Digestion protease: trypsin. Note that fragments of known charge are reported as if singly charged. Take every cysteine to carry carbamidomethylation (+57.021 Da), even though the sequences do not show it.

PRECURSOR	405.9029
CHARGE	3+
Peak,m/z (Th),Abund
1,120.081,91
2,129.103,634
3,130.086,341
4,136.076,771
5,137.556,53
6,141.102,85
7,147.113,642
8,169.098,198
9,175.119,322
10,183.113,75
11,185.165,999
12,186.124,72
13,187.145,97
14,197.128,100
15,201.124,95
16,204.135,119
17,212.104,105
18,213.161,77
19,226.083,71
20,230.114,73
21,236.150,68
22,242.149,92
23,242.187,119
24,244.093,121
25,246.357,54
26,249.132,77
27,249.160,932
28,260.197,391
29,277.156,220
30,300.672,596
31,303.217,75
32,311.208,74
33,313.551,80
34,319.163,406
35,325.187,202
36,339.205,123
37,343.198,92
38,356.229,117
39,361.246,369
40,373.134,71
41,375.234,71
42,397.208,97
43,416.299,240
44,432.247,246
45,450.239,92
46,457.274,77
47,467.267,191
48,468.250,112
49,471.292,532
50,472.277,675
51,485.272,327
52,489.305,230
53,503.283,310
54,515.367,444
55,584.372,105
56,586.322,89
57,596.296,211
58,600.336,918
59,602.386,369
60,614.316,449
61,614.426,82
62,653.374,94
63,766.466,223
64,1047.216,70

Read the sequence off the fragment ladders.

Precursor record: m/z 405.9029 | charge 3+ | neutral mass 1214.687 Da.

The y series is read from the C-terminus and starts from water plus a proton (19.018):
y1 147.113: +128.095 = K
y2 260.197: +113.084 = L/I
y3 361.246: +101.049 = T
y4 489.305: +128.059 = Q
y5 602.386: +113.081 = L/I
Intact peptide (MH+) less the final y ion: 613.31 = a gap, not read here

b series, N-terminal residue first, counted from a proton (1.007):
b2 242.187: +241.180 = a gap consistent with K + L/I
b3 356.229: +114.042 = N
b4 485.272: +129.043 = E
b5 614.316: +129.044 = E

What the steps support is <241.180>NEELQTLK; they leave the rest open. Mass does not tell L from I, so L stands for either.

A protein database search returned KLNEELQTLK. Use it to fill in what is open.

241.180 Da is KL, whose residues add up to 241.179.
Whole peptide: calculated 1214.687 Da, measured 1214.687.

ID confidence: very high
Ions assigned:
129.103: y(1)-18
130.086: y(1)-17
147.113: y(1)
236.150: y(4)-18^2
242.187: b(2)
260.197: y(2)
325.187: int(LQT-18)
339.205: b(3)-17
343.198: int(LQT)
356.229: b(3)
361.246: y(3)
373.134: int(NEE)
457.274: a(4)
467.267: b(4)-18
468.250: b(4)-17
471.292: y(4)-18
472.277: y(4)-17
485.272: b(4)
489.305: y(4)
584.372: y(5)-18
586.322: a(5)
602.386: y(5)
614.316: b(5)